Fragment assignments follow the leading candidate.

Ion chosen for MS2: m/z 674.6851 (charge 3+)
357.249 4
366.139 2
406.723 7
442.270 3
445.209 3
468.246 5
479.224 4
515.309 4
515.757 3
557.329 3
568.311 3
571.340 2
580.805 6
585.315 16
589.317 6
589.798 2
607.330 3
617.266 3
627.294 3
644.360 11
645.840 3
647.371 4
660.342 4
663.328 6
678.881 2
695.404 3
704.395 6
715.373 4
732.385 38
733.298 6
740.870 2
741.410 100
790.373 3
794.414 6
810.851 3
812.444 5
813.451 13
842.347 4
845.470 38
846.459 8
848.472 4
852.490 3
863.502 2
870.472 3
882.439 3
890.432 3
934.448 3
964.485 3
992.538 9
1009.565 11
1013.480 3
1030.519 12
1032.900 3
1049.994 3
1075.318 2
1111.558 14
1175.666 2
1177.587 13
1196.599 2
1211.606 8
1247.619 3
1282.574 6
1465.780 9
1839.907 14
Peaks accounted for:
357.249 → y3+
366.139 → int(FW[Dioxidation])
406.723 → y8++
468.246 → b4-H2O+
479.224 → int(IFW[Dioxidation])
515.309 → y5+
515.757 → y9++
557.329 → a5+
585.315 → b5+
644.360 → y6+
645.840 → y11++
704.395 → a6+
715.373 → b6-NH3+
732.385 → b6+
741.410 → y7+
812.444 → y8+
845.470 → b7+
992.538 → b8+
1013.480 → y9-NH3+
1030.519 → y9+
1177.587 → y10+
Peptide: KEDLVFIFW[Dioxidation]APESAPLK, fairly high
Theoretical neutral mass: 2021.0510 Da
Precursor error: -8.7 ppm
Share of listed intensity explained: 59%
Backbone bonds with an ion: 9 of 16
Precursor neutral mass: 2021.033 Da

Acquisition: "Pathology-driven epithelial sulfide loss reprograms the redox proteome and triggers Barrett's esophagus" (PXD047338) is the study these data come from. Species sampled: Homo sapiens. The study examines protein persulfidation and total proteome changes in esophageal epithelium across healthy squamous, reflux-exposed (GERD) and metaplastic (Barrett's esophagus) tissue from patients. Experimental models altering hydrogen sulfide levels are also used. The proteins were cleaved with trypsin. Acquisition was done on timsTOF Pro 2.